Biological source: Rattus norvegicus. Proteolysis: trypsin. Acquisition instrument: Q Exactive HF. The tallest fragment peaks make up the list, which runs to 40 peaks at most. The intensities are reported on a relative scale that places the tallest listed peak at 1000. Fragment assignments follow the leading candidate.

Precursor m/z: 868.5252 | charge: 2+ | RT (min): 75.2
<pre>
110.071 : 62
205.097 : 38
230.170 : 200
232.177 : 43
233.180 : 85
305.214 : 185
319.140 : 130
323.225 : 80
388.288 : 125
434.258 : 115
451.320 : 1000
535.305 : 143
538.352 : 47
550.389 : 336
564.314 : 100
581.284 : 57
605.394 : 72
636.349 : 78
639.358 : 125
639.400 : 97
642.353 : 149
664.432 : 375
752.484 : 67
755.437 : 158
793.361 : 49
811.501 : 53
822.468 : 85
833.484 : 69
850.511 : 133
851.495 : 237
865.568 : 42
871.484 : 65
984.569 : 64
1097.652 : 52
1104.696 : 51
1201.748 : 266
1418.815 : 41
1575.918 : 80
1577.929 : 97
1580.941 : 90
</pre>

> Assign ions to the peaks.
305.214 = tag ion, 434.258 = b1+, 451.320 = y1+, 535.305 = b2+, 538.352 = y2+, 639.400 = y3+, 752.484 = y4+, 865.568 = y5+, 871.484 = b6+, 984.569 = b7+, 1097.652 = b8+, 1104.696 = y8+, 1201.748 = y9+

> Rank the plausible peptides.
(tmtpro)-ETPPAALITSK(tmtpro)
Conf.: high, 99%

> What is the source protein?
Protein PRRC2A (Prrc2a, Q6MG48), residues 1340 to 1350 (not unique: other genes encoding it, 1).

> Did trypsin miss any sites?
None were missed.

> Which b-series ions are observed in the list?
b1, b2, b6, b7 and b8.

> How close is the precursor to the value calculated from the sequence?
The calculated m/z is 868.5261, so the error is -1.1 ppm.